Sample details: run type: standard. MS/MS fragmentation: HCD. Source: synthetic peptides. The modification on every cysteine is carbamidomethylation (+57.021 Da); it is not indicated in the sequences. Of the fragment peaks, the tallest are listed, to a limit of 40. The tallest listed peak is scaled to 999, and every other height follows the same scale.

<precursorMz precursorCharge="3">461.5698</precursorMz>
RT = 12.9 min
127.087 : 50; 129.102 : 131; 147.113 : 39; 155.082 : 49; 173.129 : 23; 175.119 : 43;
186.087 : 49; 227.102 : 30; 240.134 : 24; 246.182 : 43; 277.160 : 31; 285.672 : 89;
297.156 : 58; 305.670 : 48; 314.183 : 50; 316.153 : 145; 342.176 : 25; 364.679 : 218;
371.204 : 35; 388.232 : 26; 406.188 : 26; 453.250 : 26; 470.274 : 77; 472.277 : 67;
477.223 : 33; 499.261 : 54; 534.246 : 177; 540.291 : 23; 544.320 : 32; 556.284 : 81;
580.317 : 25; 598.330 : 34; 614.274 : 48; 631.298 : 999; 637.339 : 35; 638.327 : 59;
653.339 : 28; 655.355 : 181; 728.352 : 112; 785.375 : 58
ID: GQKGQVGPPGAACR
Confidence in the match: 0.99
Next best: none
Modified residues: only the fixed ones | Molecular formula: C56H95N21O18S | Calculated mass: 1381.6885 Da | Mass error: -0.6 ppm | Bonds covered: 11 of 13
Marked peaks:
ion	m/z
y1	175.119
y3	406.188
y4	477.223
y5	534.246
y6	631.298
y6^2	316.153
y7	728.352
y7^2	364.679
y8	785.375
b2	186.087
b3	314.183
b4	371.204
b5	499.261
b6	598.330
b7	655.355
y6-NH3	614.274
b3-NH3	297.156
b6-H2O	580.317
b7-H2O	637.339
b7-NH3	638.327
internal GP-CO	127.087
internal GP	155.082
internal GQVG	342.176